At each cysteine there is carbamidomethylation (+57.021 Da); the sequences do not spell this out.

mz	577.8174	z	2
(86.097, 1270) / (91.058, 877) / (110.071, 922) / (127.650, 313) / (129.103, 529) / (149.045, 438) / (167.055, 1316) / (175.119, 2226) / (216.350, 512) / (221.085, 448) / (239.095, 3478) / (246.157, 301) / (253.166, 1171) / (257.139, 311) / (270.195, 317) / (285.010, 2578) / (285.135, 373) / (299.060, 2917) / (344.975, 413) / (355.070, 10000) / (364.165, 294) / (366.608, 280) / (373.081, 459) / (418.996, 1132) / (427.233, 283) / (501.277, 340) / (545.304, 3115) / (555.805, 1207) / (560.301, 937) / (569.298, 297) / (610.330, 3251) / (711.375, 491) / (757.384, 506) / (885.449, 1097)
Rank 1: LRGAPDTPTAR
Conf.: 99%
Modifications: none
Elemental formula: C48H83N17O16
Theoretical neutral mass: 1153.6204 Da
Mass error: -0.1 ppm
Explained intensity: 32%
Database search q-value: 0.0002
Source protein: Acyltransferase (FRAAL3756, Q0RJB3)
Position in protein: 329-339
Species: Frankia alni
What each peak is: y1+ at 175.119 | y2+ at 246.157 | y5+ at 545.304 | y7+ at 757.384 | y9+ at 885.449 | b2+ at 270.195 | b6+ at 610.330 | b7+ at 711.375 | y4-NH3+ at 427.233 | b2-NH3+ at 253.166 | p-NH3++ at 569.298 | Imm-L/I at 86.097

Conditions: This one is from Frankia alni ACN14a. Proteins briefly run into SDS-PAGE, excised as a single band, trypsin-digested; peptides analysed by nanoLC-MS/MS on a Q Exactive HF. Recorded for this sample: strain: ACN14a. Peptides were generated by digestion with trypsin.